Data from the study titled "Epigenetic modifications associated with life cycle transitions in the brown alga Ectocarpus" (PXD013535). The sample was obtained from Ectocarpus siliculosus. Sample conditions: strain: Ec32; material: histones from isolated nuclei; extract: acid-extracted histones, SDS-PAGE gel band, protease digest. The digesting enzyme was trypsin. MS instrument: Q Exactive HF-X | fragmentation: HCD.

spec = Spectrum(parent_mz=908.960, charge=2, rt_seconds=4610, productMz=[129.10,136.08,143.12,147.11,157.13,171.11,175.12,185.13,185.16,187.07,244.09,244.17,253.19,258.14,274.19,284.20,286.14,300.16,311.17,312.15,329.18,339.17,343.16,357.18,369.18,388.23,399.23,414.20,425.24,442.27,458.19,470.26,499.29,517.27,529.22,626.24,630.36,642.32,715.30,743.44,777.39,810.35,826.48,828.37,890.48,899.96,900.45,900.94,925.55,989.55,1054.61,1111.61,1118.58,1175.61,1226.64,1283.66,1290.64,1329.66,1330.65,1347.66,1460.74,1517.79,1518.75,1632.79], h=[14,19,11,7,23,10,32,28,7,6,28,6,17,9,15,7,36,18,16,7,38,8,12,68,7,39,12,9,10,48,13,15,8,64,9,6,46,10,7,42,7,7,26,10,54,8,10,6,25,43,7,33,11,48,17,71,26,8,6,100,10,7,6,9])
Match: IADGLGDGEVM(+15.99)LLENVR [99%]
PTMs: oxidation on M11 | Calculated mass: 1815.9037 Da | Matched intensity: 81% | Stretches of unproven order: I1-A2
Fragment matches: {"y12+": 1347.66, "y12-CH4SO+": 1283.66, "b4+": 357.18, "y4+": 517.27, "y7+": 890.48, "a5+": 442.27, "y10+": 1175.61, "y5+": 630.36, "y8+": 989.55, "y6+": 743.44, "y3+": 388.23, "a4+": 329.18, "DGL internal": 286.14, "y10-CH4SO+": 1111.61, "y1+": 175.12, "b2+": 185.13, "EN internal": 244.09, "y7-CH4SO+": 826.48, "y11+": 1290.64, "y8-CH4SO+": 925.55, "a2+": 157.13, "b3+": 300.16, "y11-CH4SO+": 1226.64, "y2+": 274.19, "b5+": 470.26, "ENV internal": 343.16, "GL-CO internal": 143.12, "y9+": 1118.58, "GL internal": 171.11, "prec-NH3++": 900.45, "y13+": 1460.74, "b9+": 828.37, "y15+": 1632.79, "prec-H2O++": 899.96, "b4-H2O+": 339.17, "AD internal": 187.07}